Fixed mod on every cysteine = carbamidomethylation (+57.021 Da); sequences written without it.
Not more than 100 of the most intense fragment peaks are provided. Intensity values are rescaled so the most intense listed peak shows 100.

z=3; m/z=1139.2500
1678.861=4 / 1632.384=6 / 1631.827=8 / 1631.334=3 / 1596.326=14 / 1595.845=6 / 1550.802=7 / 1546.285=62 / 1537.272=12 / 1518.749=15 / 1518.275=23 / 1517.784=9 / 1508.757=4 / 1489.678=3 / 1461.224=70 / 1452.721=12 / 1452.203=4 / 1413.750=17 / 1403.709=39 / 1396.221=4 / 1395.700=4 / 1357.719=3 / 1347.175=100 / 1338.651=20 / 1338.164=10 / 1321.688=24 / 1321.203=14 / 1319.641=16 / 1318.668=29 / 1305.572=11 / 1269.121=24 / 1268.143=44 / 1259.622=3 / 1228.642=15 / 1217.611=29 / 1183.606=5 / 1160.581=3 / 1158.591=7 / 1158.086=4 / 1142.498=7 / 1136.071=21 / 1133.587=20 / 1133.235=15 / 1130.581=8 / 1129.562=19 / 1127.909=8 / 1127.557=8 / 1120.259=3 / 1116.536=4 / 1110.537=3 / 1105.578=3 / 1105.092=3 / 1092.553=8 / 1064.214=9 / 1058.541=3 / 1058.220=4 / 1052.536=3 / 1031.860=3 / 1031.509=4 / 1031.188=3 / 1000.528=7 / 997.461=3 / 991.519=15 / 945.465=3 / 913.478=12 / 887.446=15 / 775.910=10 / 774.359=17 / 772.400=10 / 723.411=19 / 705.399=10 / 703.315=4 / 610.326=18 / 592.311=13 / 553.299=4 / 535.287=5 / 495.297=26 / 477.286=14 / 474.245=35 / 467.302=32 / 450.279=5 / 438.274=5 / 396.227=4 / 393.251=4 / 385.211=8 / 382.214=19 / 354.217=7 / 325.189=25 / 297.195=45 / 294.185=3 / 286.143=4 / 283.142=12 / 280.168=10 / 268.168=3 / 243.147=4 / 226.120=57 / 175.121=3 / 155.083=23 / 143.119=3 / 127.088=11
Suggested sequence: PAVGIDLGTTYSCVGVFQHGKVEIIANDQGNR
Probability: 70%
Other candidates: PAVGIDGLTTYSCVGVFQHGKVEIIANDQGNR (prob. 25%)
The order of two neighbouring residues is in doubt.
Measured neutral mass: 3414.728 Da
Ion assignments for the leading candidate: y1 = 175.12, b3 = 268.17, int GID = 286.14, a4 = 297.20, b4 = 325.19, int VGID = 385.21, b5 = 438.27, y4 = 474.25, b6-H2O = 535.29, b6 = 553.30, y6 = 703.32, b8-H2O = 705.40, b8 = 723.41, y7 = 774.36, y14²⁺ = 775.91, y8 = 887.45, y16²⁺ = 913.48, y18²⁺ = 991.52, y9 = 1000.53, y10 = 1129.56, precursor-H2O³⁺ = 1133.24, precursor-NH3³⁺ = 1133.59, y11 = 1228.64, b25²⁺ = 1321.69, y24-H2O²⁺ = 1338.16, y24-NH3²⁺ = 1338.65, y24²⁺ = 1347.18, y13 = 1413.75, y28-H2O²⁺ = 1537.27, y28²⁺ = 1546.29, y14 = 1550.80, y15 = 1678.86

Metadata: This sample is of Homo sapiens origin. Fragmented by HCD.